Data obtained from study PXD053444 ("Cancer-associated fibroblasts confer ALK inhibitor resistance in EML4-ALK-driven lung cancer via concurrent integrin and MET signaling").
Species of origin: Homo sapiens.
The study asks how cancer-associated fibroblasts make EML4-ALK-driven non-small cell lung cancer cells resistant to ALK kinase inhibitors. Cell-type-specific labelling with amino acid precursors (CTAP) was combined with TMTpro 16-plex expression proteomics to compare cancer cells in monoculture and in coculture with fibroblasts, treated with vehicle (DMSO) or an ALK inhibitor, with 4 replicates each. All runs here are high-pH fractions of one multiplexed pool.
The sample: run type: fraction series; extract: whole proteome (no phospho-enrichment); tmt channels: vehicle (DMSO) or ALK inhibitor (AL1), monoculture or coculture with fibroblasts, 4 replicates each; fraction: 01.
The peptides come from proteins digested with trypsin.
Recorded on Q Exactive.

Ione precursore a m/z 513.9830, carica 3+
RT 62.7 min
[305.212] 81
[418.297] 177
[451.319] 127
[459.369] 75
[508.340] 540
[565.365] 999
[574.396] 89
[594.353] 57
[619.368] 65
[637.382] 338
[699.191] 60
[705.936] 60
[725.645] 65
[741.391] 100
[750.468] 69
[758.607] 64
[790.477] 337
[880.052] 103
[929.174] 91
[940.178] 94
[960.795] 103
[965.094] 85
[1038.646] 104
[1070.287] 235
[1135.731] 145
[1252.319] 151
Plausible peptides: {"[+304.2071]-LFPQLEGK[+304.2071]": "almost certain, 99%"}
Calculated mass: 1538.9318 Da
Intensity explained: 62%
Cleavages seen: 6 of 7
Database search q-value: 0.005
Measured neutral mass: 1538.927 Da
Order not shown by the fragments: P3-Q4
Annotated peaks:
mz,ion
305.212,whole tag
418.297,b1
451.319,y1
508.340,y2
565.365,b2
619.368,y3-18
637.382,y3
750.468,y4
790.477,b4